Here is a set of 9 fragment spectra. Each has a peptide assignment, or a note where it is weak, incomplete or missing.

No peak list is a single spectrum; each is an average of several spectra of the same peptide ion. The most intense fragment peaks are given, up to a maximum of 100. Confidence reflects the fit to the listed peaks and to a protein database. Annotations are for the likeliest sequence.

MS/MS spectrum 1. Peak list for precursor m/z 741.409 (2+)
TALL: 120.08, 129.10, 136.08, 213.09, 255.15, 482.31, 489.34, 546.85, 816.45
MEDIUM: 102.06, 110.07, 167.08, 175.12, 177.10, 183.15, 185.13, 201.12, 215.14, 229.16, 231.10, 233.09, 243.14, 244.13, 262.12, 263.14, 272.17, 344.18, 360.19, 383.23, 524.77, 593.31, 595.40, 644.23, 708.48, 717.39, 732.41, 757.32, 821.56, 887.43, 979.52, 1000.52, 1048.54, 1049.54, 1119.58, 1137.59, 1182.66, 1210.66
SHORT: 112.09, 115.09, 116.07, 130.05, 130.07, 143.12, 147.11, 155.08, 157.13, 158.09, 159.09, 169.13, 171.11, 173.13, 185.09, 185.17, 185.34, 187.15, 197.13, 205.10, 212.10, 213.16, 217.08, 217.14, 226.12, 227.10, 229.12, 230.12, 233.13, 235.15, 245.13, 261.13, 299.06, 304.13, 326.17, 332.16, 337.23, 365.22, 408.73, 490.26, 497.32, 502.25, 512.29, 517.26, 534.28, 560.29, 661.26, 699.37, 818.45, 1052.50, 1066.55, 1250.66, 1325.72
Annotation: 175.12: y1 +R; 272.17: y2 +P; 482.31: y4 +PI; 595.40: y5 +L; 708.48: y6 +L; 821.56: y7 +L; 489.34: y8++ +R; 546.85: y9++ +D; 661.26: b5; 887.43: b7 +LL; 1000.52: b8 +L; 1210.66: b10 +PI; 158.09: y1-NH3; 255.15: y2-NH3; 644.23: b5-NH3; 757.32: b6-NH3; 1182.66: a10; 732.41: precursor-H2O++; 112.09: immonium R-NH3; 136.08: immonium Y
Proposed peptide: Q[Gln->pyro-Glu]YDDRLLLPIPR
Assignment confidence: very high, 99%
Other candidates: nothing close

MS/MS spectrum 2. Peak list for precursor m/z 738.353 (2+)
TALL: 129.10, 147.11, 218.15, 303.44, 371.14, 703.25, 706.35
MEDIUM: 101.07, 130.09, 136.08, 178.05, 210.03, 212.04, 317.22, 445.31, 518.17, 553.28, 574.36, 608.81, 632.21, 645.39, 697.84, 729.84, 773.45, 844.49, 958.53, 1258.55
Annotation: 147.11: y1 +K; 218.15: y2 +A; 317.22: y3 +V; 445.31: y4 +K; 574.36: y5 +E; 645.39: y6 +A; 773.45: y7 +Q; 844.49: y8 +A; 958.53: y9 +N; 553.28: y10++ +M[Oxidation]; 371.14: b3 +Q[Gln->pyro-Glu]MQ; 518.17: b4 +M[Oxidation]; 632.21: b5 +N; 703.25: b6 +A; 1258.55: b11; 129.10: y1-H2O; 130.09: y1-NH3; 608.81: y11-NH3++; 706.35: precursor-CH4SO++; 729.84: precursor-NH3++; 101.07: immonium Q
Proposed peptide: Q[Gln->pyro-Glu]MQM[Oxidation]NAQAEKVAK
Assignment confidence: high, 95%
Other candidates: nothing close

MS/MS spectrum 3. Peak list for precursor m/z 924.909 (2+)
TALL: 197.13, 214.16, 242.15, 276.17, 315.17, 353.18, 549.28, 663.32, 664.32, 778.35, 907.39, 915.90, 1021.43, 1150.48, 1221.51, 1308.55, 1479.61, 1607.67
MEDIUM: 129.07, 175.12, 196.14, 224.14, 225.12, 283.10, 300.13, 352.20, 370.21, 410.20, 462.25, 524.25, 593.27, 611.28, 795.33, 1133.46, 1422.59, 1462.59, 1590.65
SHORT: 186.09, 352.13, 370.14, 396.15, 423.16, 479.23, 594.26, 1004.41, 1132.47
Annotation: 175.12: y1 +R; 276.17: y2 +T; 462.25: y3 +W; 549.28: y4 +S; 663.32: y5 +N; 778.35: y6 +N[Deamidated]; 907.39: y7 +E; 1021.43: y8 +N; 1150.48: y9 +E; 1221.51: y10 +A; 1308.55: y11 +S; 1422.59: y12 +N; 1479.61: y13 +G; 1607.67: y14 +Q; 242.15: b2 +QI; 370.21: b3 +Q; 1004.41: y8-NH3; 1132.47: y9-H2O; 1133.46: y9-NH3; 1462.59: y13-NH3; 1590.65: y14-NH3; 795.33: y14-H2O++; 224.14: b2-H2O; 225.12: b2-NH3; 352.20: b3-H2O; 353.18: b3-NH3; 410.20: b4-NH3; 524.25: b5-NH3; 214.16: a2; 915.90: precursor-H2O++; 186.09: internal-QG; 300.13: internal-QGN; 664.32: y5 isotope
Proposed peptide: QIQGNSAENEN[Deamidated]NSWTR
Assignment confidence: low, 60%
Other candidates: QIQGNSAENENN[Deamidated]SWTR, low, 40%

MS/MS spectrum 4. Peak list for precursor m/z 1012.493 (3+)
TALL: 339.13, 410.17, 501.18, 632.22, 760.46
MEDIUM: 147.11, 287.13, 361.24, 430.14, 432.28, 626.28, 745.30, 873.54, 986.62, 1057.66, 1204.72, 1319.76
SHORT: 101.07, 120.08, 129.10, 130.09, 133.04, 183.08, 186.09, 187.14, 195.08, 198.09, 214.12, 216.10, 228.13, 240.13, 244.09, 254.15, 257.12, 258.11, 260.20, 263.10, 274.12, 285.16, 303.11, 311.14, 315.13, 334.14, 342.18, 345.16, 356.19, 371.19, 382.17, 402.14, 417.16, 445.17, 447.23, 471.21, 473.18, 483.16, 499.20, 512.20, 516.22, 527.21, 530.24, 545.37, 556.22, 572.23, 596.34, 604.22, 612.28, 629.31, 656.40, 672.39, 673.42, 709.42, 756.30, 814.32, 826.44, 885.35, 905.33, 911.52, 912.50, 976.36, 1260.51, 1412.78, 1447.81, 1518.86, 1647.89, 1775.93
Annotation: 147.11: y1 +K; 260.20: y2 +L; 361.24: y3 +T; 432.28: y4 +A; 545.37: y5 +I; 673.42: y6 +Q; 760.46: y7 +S; 873.54: y8 +I; 986.62: y9 +L; 1057.66: y10 +A; 1204.72: y11 +F; 1319.76: y12 +D; 1447.81: y13 +Q; 1518.86: y14 +A; 1647.89: y15 +E; 430.14: b4; 501.18: b5 +A; 632.22: b6 +M; 745.30: b7 +L; 905.33: b8 +C[Carbamidomethyl]; 976.36: b9 +A; 1260.51: b12 +ANV; 129.10: y1-H2O; 130.09: y1-NH3; 656.40: y6-NH3; 195.08: b2-H2O; 483.16: b5-H2O; 402.14: a4; 473.18: a5; 604.22: a6; 186.09: internal-AN; 198.09: internal-SQ-H2O; 214.12: internal-NV; 216.10: internal-SQ; 228.13: internal-VQ; 244.09: internal-QD; 257.12: internal-AAN; 258.11: internal-QE; 263.10: internal-DF; 274.12: internal-LC[Carbamidomethyl]; 285.16: internal-ANV; 303.11: internal-C[Carbamidomethyl]AA; 315.13: internal-AQD; 334.14: internal-DFA; 342.18: internal-NVQ; 345.16: internal-LC[Carbamidomethyl]A; 356.19: internal-AANV; 417.16: internal-C[Carbamidomethyl]AAN; 447.23: internal-DFAL; 471.21: internal-NVQE; 101.07: immonium Q; 120.08: immonium F; 133.04: immonium C(cam)
Proposed peptide: Q[Gln->pyro-Glu]TGC[Carbamidomethyl]AMLC[Carbamidomethyl]AANVQEAQDFALISQIATLK
Assignment confidence: very high, 99%
Other candidates: nothing close

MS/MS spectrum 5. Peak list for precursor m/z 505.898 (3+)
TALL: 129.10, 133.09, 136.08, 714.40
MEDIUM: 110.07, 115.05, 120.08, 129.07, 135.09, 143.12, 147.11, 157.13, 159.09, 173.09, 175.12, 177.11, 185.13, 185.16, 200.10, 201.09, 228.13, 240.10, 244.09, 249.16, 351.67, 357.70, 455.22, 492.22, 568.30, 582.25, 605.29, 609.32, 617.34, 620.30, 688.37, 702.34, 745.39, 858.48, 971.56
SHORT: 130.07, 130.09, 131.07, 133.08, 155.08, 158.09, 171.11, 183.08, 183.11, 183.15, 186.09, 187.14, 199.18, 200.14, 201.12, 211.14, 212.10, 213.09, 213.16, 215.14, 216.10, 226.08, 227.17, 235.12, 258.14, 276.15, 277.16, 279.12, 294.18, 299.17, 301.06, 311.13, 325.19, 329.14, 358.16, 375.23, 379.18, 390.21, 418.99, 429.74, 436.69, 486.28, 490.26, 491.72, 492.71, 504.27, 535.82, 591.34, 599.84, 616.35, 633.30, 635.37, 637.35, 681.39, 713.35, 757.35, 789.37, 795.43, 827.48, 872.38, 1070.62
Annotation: 175.12: y1 +R; 620.30: y4 +QWM; 757.35: y5 +H; 379.18: y5++; 872.38: y6 +D; 436.69: y6++; 582.25: y8++ +YQ; 240.10: b2 +Q[Gln->pyro-Glu]Q; 158.09: y1-NH3; 491.72: y7-H2O++; 212.10: a2; 325.19: a3; 110.07: immonium H; 136.08: immonium Y; 159.09: immonium W
Proposed peptide: Q[Gln->pyro-Glu]QLYQDHQWMR
Assignment confidence: very high, 99%
Other candidates: nothing close

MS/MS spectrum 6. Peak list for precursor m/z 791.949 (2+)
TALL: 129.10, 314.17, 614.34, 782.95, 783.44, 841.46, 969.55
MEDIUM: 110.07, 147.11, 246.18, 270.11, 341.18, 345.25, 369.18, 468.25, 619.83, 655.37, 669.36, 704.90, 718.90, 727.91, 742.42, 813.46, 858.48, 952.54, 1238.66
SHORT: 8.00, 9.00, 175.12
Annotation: 147.11: y1 +K; 246.18: y2 +V; 345.25: y3 +V; 841.46: b8; 969.55: b9 +K; 1238.66: b12 +PGD; 619.83: b12++; 669.36: b13++ +V; 718.90: b14++ +V; 129.10: y1-H2O; 704.90: y14-H2O++; 813.46: a8; 782.95: precursor-H2O++; 783.44: precursor-NH3++; 270.11: internal-PGD; 314.17: internal-DVV; 369.18: internal-PGDV; 468.25: internal-PGDVV
Proposed peptide: RATIGDQVKPGDVVK
Assignment confidence: high, 90%
Other candidates: nothing close

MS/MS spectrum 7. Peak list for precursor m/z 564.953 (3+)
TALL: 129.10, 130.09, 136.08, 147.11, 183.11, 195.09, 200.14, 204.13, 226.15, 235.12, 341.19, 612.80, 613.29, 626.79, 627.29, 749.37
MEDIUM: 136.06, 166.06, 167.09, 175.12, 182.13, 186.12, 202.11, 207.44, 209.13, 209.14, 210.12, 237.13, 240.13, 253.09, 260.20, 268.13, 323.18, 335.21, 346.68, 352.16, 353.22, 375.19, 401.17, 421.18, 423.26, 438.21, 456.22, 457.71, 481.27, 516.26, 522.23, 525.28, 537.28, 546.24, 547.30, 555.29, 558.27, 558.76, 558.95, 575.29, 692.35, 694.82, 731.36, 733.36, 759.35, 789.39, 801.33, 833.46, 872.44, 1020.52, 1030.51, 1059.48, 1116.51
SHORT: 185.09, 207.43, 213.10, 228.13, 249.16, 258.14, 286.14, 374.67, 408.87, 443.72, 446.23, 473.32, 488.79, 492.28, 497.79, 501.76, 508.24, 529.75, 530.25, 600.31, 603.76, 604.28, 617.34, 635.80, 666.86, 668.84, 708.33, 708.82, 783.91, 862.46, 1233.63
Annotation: 147.11: y1 +K; 260.20: y2 +L; 423.26: y3 +Y; 617.34: y5 +GH; 600.31: y10++; 668.84: y11++ +H; 446.23: y11+++; 733.36: y12++ +E; 228.13: b2 +QV; 635.80: b11++; 129.10: y1-H2O; 130.09: y1-NH3; 210.12: b2-H2O; 374.67: b6-NH3++; 1059.48: b9-NH3; 529.75: b9-H2O++; 530.25: b9-NH3++; 1116.51: b10-NH3; 558.27: b10-H2O++; 558.76: b10-NH3++; 626.79: b11-H2O++; 627.29: b11-NH3++; 708.33: b12-H2O++; 708.82: b12-NH3++; 200.14: a2; 558.95: precursor-H2O+++; 136.08: immonium Y
Proposed peptide: QVEHDRPVDGHYLK
Assignment confidence: very high, 99%
Other candidates: nothing close

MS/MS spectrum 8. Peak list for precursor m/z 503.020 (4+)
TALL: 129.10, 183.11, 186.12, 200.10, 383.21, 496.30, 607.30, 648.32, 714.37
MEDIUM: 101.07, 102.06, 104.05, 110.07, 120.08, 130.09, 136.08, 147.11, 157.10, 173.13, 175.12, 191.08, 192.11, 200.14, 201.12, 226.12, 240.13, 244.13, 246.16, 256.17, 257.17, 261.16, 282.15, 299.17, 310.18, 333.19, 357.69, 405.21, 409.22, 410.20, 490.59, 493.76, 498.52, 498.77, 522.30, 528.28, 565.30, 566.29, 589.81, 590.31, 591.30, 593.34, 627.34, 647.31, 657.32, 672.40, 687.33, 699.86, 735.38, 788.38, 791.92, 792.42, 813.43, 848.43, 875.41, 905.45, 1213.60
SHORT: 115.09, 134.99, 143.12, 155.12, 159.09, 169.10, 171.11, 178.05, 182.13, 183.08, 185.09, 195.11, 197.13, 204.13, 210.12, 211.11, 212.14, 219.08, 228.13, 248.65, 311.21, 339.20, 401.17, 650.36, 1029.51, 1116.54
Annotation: 175.12: y1 +R; 246.16: y2 +A; 383.21: y3 +H; 192.11: y3++; 496.30: y4 +I; 248.65: y4++; 627.34: y5 +M; 714.37: y6 +S; 357.69: y6++; 813.43: y7 +V; 1029.51: y9 +SE; 1116.54: y10 +S; 1213.60: y11 +P; 607.30: y11++; 405.21: y11+++; 699.86: y13++ +GK; 735.38: y14++ +A; 490.59: y14+++; 791.92: y15++ +I; 528.28: y15+++; 228.13: b2 +QV; 299.17: b3 +A; 210.12: b2-H2O; 211.11: b2-NH3; 282.15: b3-NH3; 409.22: b4-H2O; 410.20: b4-NH3; 522.30: b5-H2O; 593.34: b6-H2O; 650.36: b7-H2O; 589.81: b12-H2O++; 590.31: b12-NH3++; 101.07: a1; 200.14: a2; 498.52: precursor-H2O++++; 498.77: precursor-NH3++++; 143.12: internal-VA-CO; 157.10: internal-PS-CO; 171.11: internal-VA; 185.09: internal-PS; 186.12: internal-GK; 191.08: internal-SM-CO; 200.10: internal-AQ; 219.08: internal-SM; 257.17: internal-AGK; 401.17: internal-PSSE; 102.06: immonium E; 104.05: immonium M; 110.07: immonium H; 792.42: y15++ isotope
Proposed peptide: QVAQIAGKPSSEVSMIHAR
Assignment confidence: very high, 99%
Other candidates: nothing close

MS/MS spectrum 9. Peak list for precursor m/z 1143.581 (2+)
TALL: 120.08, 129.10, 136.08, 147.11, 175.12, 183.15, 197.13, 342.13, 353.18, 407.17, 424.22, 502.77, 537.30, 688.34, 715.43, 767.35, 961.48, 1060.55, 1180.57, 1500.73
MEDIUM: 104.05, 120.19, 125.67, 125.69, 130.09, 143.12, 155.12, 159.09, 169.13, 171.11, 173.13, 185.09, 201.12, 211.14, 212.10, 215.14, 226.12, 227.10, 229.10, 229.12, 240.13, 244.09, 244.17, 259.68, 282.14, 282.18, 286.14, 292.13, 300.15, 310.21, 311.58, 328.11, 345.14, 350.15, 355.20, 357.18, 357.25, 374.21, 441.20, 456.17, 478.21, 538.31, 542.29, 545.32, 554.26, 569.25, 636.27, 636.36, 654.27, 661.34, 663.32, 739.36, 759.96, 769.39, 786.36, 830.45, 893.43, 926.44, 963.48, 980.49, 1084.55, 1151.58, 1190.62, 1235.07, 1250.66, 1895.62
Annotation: 175.12: y1 +R; 661.34: y6; 980.49: y9 +GYV; 1180.57: y11 +AE; 282.14: b3 +Q[Gln->pyro-Glu]VA; 353.18: b4 +A; 424.22: b5 +A; 537.30: b6 +L; 636.36: b7 +V; 244.09: internal-AGN[Deamidated]; 286.14: internal-N[Deamidated]VA; 300.15: internal-VAE; 357.18: internal-VAEG; 104.05: immonium M; 136.08: immonium Y; 538.31: b6 isotope
Proposed peptide: Q[Gln->pyro-Glu]VAAALVQAGN[Deamidated]VAEGYVNGMLAR
Assignment confidence: high, 90%
Other candidates: nothing close

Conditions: Species of origin: Escherichia coli. Fragmentation type: HCD.